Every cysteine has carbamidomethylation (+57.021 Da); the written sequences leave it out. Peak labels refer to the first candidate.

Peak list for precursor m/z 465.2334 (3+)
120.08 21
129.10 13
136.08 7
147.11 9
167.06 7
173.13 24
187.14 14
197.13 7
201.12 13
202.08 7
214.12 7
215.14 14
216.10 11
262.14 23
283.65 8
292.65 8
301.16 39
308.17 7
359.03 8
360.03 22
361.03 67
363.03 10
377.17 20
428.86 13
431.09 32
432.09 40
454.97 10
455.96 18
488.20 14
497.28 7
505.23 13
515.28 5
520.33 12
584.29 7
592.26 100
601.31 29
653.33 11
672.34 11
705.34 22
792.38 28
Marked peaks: 147.11 is y1 +K; 262.14 is y2 +D; 377.17 is y3 +D; 505.23 is y4 +Q; 592.26 is y5 +S; 705.34 is y6 +L; 792.38 is y7 +S; 215.14 is b2 +IT; 515.28 is b5 +VNS; 129.10 is y1-H2O; 488.20 is y4-NH3; 197.13 is b2-H2O; 497.28 is b5-H2O; 187.14 is a2
First choice: ITVNSSSLSQDDK, very strong, 99%
Modified residues: none; Theoretical neutral mass: 1392.6733 Da; Share of listed intensity explained: 39%; Cleavages seen: 9 of 12; Organism: Homo sapiens; Stretches of unproven order: I1-T2, V3-S5

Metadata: Source organism: Homo sapiens. The protease used was trypsin. MS2 fragmentation method: HCD.